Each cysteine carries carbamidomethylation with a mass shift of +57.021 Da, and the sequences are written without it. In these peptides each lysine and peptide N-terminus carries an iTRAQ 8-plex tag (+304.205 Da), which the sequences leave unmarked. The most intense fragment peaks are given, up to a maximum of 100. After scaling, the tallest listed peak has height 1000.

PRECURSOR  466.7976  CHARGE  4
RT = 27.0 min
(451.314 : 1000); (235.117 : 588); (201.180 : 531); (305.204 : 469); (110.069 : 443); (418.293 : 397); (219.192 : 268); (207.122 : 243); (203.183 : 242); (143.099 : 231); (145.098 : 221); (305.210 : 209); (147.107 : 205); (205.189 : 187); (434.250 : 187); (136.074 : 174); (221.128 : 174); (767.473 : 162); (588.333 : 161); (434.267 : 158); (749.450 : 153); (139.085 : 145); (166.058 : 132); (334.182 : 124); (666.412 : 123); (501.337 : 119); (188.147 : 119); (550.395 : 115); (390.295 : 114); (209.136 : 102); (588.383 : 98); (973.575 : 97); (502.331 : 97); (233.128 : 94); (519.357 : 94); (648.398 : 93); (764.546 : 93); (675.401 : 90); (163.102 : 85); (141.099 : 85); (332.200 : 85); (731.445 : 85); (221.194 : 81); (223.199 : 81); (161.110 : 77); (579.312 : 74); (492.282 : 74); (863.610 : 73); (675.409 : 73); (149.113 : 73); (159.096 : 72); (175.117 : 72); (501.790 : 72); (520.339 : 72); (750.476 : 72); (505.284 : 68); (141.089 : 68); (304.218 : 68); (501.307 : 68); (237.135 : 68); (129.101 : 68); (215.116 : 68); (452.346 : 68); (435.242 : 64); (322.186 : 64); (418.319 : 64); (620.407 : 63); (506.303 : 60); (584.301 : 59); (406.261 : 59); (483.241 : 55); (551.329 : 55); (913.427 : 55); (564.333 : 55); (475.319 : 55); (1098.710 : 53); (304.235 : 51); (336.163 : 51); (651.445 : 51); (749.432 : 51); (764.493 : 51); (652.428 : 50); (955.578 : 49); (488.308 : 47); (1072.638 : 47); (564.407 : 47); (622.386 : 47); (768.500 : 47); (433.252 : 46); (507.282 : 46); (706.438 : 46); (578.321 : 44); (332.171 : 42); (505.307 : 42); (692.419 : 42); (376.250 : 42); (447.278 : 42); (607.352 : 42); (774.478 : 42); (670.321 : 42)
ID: LTFTPHVLTVK
Chance of being right: 98%
Theoretical neutral mass: 1863.1443 Da
Error: +9.1 ppm
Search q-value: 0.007
Observed mass: 1863.161 Da
Stretches of unproven order: P5-H6, V7-L8
Interpreted peaks:
y1 +K: 451.314
y2 +V: 550.395
y3 +T: 651.445
y5 +VL: 863.610
b1 +L: 418.293
b2 +T: 519.357
b3 +F: 666.412
b4 +T: 767.473
b2-H2O: 501.337
b3-H2O: 648.398
b4-H2O: 749.450
b6-H2O++: 492.282
a1: 390.295
int(TPHV): 435.242
int(PHVL): 447.278
int(FTPH): 483.241
imm. H: 110.069

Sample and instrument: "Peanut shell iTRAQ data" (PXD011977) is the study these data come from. The sample was prepared from Arachis hypogaea. Experimental condition: run type: fraction series; material: shell; extract: high-pH reversed-phase peptide fraction; itraq channels: mixed treatment conditions. The proteins were cleaved with trypsin. Spectra were acquired on TripleTOF 5600.